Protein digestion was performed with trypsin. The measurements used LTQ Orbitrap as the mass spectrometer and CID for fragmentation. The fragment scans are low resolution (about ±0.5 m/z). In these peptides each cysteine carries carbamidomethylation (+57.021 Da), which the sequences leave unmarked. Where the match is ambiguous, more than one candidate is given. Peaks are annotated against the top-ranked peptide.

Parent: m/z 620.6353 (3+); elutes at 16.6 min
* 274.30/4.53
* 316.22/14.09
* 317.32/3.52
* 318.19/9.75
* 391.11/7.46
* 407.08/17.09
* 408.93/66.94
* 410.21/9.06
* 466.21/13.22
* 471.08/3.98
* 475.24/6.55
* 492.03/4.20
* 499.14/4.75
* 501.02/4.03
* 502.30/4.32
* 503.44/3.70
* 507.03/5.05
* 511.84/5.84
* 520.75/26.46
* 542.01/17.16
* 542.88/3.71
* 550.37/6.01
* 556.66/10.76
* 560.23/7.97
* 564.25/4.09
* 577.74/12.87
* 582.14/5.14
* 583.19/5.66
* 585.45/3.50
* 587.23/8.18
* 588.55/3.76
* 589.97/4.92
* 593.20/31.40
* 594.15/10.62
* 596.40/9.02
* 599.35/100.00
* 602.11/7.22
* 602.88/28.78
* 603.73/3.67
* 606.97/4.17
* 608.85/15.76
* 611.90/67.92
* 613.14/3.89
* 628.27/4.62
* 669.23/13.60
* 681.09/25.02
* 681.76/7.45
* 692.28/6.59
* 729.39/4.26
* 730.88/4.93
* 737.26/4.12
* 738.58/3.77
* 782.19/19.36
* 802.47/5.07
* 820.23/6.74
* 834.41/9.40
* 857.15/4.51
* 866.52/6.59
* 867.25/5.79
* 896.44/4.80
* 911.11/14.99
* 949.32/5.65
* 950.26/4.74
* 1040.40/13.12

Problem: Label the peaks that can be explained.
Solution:
  582.14 y5
  669.23 y6 +S
  782.19 y7 +I
  911.11 y8 +E
  1040.40 y9 +E
  520.75 y9^2+
  866.52 y15^2+
  692.28 b6
  949.32 b8 +KE
  475.24 b8^2+
  596.40 b10^2+ +EI
  564.25 y5-H2O
  466.21 b8-H2O^2+
  587.23 b10-H2O^2+
  593.20 a5

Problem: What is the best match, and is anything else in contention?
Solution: {"KPM(ox)M(ox)TAKEEISNYTGK": "99%"}